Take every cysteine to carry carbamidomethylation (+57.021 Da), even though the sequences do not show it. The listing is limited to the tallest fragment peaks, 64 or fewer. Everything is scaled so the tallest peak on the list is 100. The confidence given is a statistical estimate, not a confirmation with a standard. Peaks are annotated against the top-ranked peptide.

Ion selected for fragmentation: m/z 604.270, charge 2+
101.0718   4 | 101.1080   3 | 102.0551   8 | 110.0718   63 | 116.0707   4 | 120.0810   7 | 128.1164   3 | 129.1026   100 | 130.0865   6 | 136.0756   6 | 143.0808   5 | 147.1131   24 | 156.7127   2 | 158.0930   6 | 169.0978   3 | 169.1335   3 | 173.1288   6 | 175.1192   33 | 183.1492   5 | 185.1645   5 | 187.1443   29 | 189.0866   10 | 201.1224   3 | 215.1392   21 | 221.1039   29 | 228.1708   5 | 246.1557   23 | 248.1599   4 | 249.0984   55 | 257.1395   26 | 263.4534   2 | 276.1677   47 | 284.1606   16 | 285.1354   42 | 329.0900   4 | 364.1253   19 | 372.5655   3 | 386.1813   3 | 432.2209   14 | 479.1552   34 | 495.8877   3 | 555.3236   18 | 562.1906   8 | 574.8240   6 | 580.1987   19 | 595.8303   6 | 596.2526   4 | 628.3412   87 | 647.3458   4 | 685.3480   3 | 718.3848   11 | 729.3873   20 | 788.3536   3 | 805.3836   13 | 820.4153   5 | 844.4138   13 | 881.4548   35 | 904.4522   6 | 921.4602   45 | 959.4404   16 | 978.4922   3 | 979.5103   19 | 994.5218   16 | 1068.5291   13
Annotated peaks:
  175.1192 y1 +R
  246.1557 y2 +A
  432.2209 y4 +GE
  628.3412 y6 +PV
  729.3873 y7 +T
  844.4138 y8 +D
  959.4404 y9 +D
  249.0984 b2 +[Gln->pyro-Glu]-QH
  364.1253 b3 +D
  479.1552 b4 +D
  580.1987 b5 +T
  158.0930 y1-NH3
  257.1395 y5-H2O^2+
  562.1906 b5-H2O
  221.1039 a2
  101.0718 Q immonium
  102.0551 E immonium
  110.0718 H immonium
ID: [Gln->pyro-Glu]-QHDDTPVGEAR
P(correct): 99%
Other possibilities: none close
Formula: C49H74N16O20
Backbone bonds with an ion: 7 of 10
Neutral mass: 1206.525 Da

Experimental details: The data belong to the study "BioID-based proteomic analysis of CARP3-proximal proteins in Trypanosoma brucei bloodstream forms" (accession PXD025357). Sample from Trypanosoma brucei. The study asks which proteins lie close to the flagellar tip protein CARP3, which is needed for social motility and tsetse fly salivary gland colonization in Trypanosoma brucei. Experimental condition: material: cells; time: bloodstream form. Proteolysis: trypsin. Note that the instrument was Q Exactive. The peak lists were processed by MaxQuant, which moves fragments of known charge to their 1+ m/z.